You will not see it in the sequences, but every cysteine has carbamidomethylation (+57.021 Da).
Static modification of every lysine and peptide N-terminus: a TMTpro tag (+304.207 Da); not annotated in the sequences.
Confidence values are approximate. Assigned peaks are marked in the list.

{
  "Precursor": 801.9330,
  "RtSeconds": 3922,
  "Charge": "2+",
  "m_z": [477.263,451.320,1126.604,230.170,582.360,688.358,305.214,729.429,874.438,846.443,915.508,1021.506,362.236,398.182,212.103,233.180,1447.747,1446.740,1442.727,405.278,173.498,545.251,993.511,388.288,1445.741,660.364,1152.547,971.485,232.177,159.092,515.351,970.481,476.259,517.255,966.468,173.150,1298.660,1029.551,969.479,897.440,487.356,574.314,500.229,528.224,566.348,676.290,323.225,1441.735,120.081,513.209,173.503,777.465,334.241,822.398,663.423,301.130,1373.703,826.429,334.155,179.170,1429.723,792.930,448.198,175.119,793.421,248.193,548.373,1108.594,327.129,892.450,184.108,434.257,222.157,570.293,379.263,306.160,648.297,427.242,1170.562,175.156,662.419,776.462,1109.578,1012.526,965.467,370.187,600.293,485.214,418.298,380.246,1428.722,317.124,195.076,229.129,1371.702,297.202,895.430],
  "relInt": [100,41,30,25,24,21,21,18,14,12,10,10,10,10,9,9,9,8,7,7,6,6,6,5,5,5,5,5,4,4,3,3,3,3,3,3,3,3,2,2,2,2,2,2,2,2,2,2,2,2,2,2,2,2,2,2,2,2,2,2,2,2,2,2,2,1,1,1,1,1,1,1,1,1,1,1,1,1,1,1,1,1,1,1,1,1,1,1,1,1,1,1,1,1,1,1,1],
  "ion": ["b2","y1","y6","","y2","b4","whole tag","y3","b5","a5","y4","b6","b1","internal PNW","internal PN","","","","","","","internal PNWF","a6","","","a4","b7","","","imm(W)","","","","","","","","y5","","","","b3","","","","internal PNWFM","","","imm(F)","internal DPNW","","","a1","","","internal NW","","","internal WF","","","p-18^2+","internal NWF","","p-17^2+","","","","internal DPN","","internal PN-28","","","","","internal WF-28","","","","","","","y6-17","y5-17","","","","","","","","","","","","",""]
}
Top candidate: GDPNWFMK [99%]
PTMs: only the fixed ones
Theoretical neutral mass: 1601.8521 Da
Explained intensity: 68%
Backbone bonds with an ion: 7 of 7
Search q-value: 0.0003
Observed mass: 1601.851 Da

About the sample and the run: The sample comes from Rattus norvegicus. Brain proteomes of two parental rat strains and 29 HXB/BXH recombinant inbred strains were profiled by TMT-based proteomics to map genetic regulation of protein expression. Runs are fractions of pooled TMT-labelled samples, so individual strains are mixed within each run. The peptides result from digestion with trypsin. Measured on Orbitrap Fusion (HCD).